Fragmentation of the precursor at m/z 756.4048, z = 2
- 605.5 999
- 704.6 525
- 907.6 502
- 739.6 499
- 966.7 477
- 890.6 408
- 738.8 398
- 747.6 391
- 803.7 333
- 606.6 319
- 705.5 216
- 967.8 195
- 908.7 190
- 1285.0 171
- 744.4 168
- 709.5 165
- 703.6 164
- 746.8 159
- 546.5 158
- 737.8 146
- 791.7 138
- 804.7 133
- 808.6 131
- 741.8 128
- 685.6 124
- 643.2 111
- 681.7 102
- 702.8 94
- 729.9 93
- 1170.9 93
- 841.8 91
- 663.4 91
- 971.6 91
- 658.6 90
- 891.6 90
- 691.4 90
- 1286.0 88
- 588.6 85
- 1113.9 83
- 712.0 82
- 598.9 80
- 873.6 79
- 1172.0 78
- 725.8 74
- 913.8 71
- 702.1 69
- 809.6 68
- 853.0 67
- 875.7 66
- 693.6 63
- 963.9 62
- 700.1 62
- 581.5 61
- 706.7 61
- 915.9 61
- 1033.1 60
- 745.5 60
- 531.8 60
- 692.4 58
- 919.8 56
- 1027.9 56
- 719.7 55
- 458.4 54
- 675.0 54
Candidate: NINGFYVVPYGIR, 0.99
Mods: none; Precursor mass error: +1.2 ppm; Intensity explained: 58%; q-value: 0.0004; Observed mass: 1510.795 Da
Peak annotations: 546.5 b5, 605.5 y5, 606.6 y5 isotope, 643.2 y11^2, 704.6 y6, 705.5 y6 isotope, 709.5 b6, 747.6 p-H2O^2, 803.7 y7, 804.7 y7 isotope, 808.6 b7, 809.6 b7 isotope, 890.6 b8-NH3, 891.6 b8-NH3 isotope, 907.6 b8, 908.7 b8 isotope, 966.7 y8, 967.8 y8 isotope, 1113.9 y9, 1170.9 y10, 1172.0 y10 isotope, 1285.0 y11, 1286.0 y11 isotope

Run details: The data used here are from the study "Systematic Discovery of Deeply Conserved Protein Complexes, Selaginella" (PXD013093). Derived from Selaginella moellendorffii. The sample: run type: fraction series; material: green tissue; extract: native protein extract, size exclusion chromatography; fraction: SEC fraction 33. Proteins were cut into peptides with trypsin. Spectra were acquired on Orbitrap Fusion Lumos. Fragments were measured at unit resolution, so match them within 0.5 m/z.